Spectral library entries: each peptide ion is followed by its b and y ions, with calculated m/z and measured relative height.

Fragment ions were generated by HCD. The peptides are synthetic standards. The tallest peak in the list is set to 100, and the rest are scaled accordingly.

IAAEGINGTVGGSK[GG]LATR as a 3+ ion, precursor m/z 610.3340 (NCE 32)
175.119 18 y1
185.128 45 b2
256.166 11 b3
276.167 9 y2
347.204 12 y3
395.233 3 y6++
442.230 6 b5
452.254 7 y8++
460.288 12 y4
580.823 6 y11++
637.844 7 y12++
702.426 5 y5
722.897 8 y14++
787.418 4 y15++
789.458 8 y6
822.937 5 y16++
846.479 21 y7
858.455 7 y17++
903.501 100 y8
1002.569 39 y9
1103.617 11 y10
1160.638 22 y11
1274.681 22 y12

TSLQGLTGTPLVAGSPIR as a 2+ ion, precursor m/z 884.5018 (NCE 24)
175.119 5 y1
189.087 5 b2
302.171 8 b3
385.256 15 y3
430.230 22 b4
455.279 1 y9++
472.288 6 y4
487.251 11 b5
529.309 21 y5
600.335 57 b6
669.891 1 y14++
699.415 12 y7
701.383 15 b7
733.920 18 y15++
758.404 6 b8
790.462 9 y16++
812.499 2 y8
859.452 17 b9
909.552 100 y9
1010.599 20 y10
1067.621 78 y11
1168.668 100 y12
1239.694 3 b13
1281.753 13 y13
1338.774 45 y14
1383.748 2 b15
1466.833 5 y15

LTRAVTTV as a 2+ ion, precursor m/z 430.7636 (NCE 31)
118.086 92 y1
215.139 8 b2
219.134 74 y2
271.176 80 b5++
320.182 2 y3
371.240 25 b3
442.277 30 b4
541.346 85 b5
642.393 100 b6
646.388 25 y6
743.441 66 b7

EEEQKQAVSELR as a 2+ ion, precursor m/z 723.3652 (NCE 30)
175.119 14 y1
259.092 13 b2
288.203 40 y2
388.135 10 b3
417.246 5 y3
465.772 10 y8++
504.278 41 y4
516.194 6 b4
529.801 13 y9++
594.323 24 y10++
603.346 27 y5
644.289 3 b5
658.844 16 y11++
674.383 67 y6
772.347 13 b6
802.442 100 y7
843.384 8 b7
930.537 46 y8
942.453 8 b8
1058.595 17 y9
1158.527 3 b10
1187.638 8 y10

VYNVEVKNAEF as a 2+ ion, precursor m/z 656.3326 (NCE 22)
166.086 53 y1
263.139 57 b2
295.129 10 y2
366.166 2 y3
377.182 71 b3
473.753 2 b8++
476.250 29 b4
480.209 2 y4
509.272 12 b9++
525.267 11 y9++
573.793 39 b10++
605.293 24 b5
606.798 12 y10++
608.304 37 y5
704.361 21 b6
707.372 39 y6
832.456 2 b7
836.415 100 y7
935.483 41 y8
946.499 7 b8
1017.536 31 b9
1049.526 86 y9
1146.579 47 b10
1212.589 8 y10

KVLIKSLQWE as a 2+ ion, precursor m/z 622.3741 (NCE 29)
148.060 27 y1
228.171 35 b2
334.140 84 y2
341.255 24 b3
454.339 39 b4
455.808 4 b8++
462.198 10 y3
548.847 29 b9++
575.282 2 y4
582.434 14 b5
662.314 4 y5
669.466 6 b6
782.550 18 b7
790.409 45 y6
903.493 35 y7
910.608 59 b8
1016.578 100 y8
1096.688 4 b9
1115.646 41 y9

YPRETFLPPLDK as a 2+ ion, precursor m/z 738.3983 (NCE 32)
147.113 15 y1
261.123 1 b2
262.140 27 y2
375.224 2 y3
397.695 1 b6++
417.224 2 b3
454.237 5 b7++
472.277 20 y4
502.764 14 b8++
546.267 2 b4
569.329 78 y5
608.340 2 y10++
647.315 2 b5
656.867 3 y11++
682.413 2 y6
794.383 18 b6
907.467 100 b7
1004.520 6 b8
1059.572 1 y9
1214.657 12 b10
1215.673 7 y10
1329.684 15 b11

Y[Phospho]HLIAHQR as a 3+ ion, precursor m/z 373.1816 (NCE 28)
175.119 31 y1
220.622 71 y3++
256.140 23 y4++
303.178 95 y2
312.682 14 y5++
369.224 12 y6++
381.096 100 b2
408.184 5 b6++
437.754 6 y7++
440.236 69 y3
494.180 79 b3
511.274 69 y4
607.264 40 b4
624.358 22 y5
678.301 29 b5
737.442 7 y6